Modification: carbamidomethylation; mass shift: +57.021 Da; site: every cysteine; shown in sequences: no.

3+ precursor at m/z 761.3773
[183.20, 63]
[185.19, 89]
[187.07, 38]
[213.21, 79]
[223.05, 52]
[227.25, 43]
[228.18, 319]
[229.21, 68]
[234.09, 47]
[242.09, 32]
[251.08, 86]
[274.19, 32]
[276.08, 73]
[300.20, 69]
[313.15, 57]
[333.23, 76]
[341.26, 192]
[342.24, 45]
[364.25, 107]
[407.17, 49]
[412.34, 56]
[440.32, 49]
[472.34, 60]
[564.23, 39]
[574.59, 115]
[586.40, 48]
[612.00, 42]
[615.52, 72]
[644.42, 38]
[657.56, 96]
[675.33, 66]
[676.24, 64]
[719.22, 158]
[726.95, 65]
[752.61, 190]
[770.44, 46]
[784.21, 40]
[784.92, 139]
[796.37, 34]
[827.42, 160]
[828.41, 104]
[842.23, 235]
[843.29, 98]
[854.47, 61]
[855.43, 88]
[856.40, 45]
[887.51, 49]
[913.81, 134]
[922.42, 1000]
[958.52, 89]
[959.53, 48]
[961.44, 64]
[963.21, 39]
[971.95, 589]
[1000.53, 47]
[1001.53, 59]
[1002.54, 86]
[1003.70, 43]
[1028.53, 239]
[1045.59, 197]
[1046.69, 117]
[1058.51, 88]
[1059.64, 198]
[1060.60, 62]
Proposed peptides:
- GAVLVCDMSSN[Deamidated]FLSRPVDVSK, probability 90%
Mods: deamidation on N11 | Mass error: +0.8 ppm | Bonds covered: 12 of 20 | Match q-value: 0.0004 | Protein: Phosphoserine aminotransferase (Psat1, Q99K85) | Residues: 170-190 | Observed mass: 2281.110 Da | Residues whose order the peaks leave open: G1-V3, D7-M8, S10-N11, S14-R15, P16-D18, S20-K21
Ions assigned: 922.42 y16++ | 971.95 y17++ | 228.18 b3+ | 842.23 y15++ | 1059.64 b20-H2O++ | 341.26 b4+ | 719.22 y13++ | 574.59 y10++ | 1002.54 b10-H2O+ | 333.23 y3+ | 675.33 y12++ | 440.32 b5+ | 887.51 y8+ | 234.09 y2+ | 1000.53 y9+ | 1003.70 b10-H2O+ iso1 | 644.42 y6+

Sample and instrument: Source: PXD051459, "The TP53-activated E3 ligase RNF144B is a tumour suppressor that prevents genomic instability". The specimen is from Mus musculus. Experimental condition: material: oncogene-expressing (E1A, HRas G12V) mouse embryonic fibroblasts; genotype: Rnf144b knockdown (shRNA); medium: DMEM with 10% FBS. Protein digestion was performed with trypsin. Instrument: Orbitrap Eclipse; fragmentation: HCD. The fragment scans are low resolution (about ±0.5 m/z).